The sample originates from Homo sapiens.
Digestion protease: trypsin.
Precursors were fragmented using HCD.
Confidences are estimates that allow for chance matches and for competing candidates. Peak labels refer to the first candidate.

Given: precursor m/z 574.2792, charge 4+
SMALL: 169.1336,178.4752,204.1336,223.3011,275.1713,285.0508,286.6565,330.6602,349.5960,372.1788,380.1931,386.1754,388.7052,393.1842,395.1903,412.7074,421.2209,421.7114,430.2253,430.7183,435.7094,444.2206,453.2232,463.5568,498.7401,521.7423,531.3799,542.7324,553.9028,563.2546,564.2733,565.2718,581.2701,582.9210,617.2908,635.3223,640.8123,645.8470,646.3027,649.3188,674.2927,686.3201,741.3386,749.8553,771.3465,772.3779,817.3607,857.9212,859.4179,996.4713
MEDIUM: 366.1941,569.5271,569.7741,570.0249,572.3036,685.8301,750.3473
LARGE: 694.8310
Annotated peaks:
  694.8310 y14(2+)
  569.7741 prec-NH3(4+)
  685.8301 y14-H2O(2+)
  570.0249 prec-NH3(4+) isotope
  569.5271 prec-H2O(4+)
  750.3473 y15-NH3(2+)
  572.3036 y6
  859.4179 y9
  463.5568 y14(3+)
  275.1713 y3
  498.7401 y10(2+)
  444.2206 b8-H2O(2+)
  380.1931 b7-H2O(2+)
  772.3779 y8
  330.6602 b6-H2O(2+)
  646.3027 y13(2+)
  686.3201 y14-NH3(2+)
  204.1336 y2
  749.8553 y15-H2O(2+)
  581.2701 b5
  649.3188 b12(2+)
  453.2232 b8(2+)
  996.4713 y10
  563.2546 b5-H2O
  286.6565 y6(2+)
  640.8123 b12-NH3(2+)
Match: EGKHEPVQPSAHHSAEPAEAGK with an M+1 precursor, fairly confident, 90%
Mods: none
Theoretical neutral mass: 2292.0883 Da
Intensity explained: 67%
From protein: Methyl-CpG-binding protein 2 (MECP2, P51608)
Neutral mass: 2293.088 Da (M+1 peak)
Stretches of unproven order: E1-E5, P6-Q8, S10-H12, A15-E16, P17-E19, G21-K22